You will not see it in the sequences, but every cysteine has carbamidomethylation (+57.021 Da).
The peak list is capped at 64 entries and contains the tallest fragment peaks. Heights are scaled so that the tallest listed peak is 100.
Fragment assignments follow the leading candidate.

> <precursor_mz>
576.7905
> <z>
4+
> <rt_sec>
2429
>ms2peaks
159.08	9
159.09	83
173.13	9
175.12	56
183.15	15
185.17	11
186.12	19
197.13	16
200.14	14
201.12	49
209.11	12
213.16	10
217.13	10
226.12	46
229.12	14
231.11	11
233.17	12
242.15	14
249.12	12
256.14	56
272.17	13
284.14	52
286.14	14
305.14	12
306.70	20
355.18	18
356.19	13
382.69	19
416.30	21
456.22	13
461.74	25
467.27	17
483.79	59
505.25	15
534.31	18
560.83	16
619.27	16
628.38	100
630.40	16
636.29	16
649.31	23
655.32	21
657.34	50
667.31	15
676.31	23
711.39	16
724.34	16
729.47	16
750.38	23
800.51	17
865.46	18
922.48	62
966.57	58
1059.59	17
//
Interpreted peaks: 175.12 = y1+ +R; 416.30 = y3+ +KL; 628.38 = y5+ +PD; 966.57 = y8+ +PQL; 483.79 = y8++; 534.31 = y9++ +T; 711.39 = y12++ +PWA; 186.12 = b2+ +KG; 505.25 = b5+ +SMT; 636.29 = b6+ +M; 619.27 = b11++; 200.14 = y3-NH3++; 560.83 = y10-H2O++; 355.18 = PWA internal; 159.09 = W immonium
Shortlist:
1. KGSMTMSCPWATPQLPDKLR (prob. 0.90)
Modifications: only the fixed ones | Formula: C99H162N28O29S3 | Mass error: +4.5 ppm | Share of listed intensity explained: 39% | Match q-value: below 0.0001 | Protein: Monofunctional C1-tetrahydrofolate synthase, mitochondrial (Mthfd1l, Q3V3R1) | Species: Mus musculus | Observed mass: 2303.133 Da

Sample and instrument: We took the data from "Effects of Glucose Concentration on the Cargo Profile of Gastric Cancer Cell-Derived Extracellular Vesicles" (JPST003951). Origin (species): Mus musculus. The sample was digested using trypsin. The peptides were measured on Q Exactive.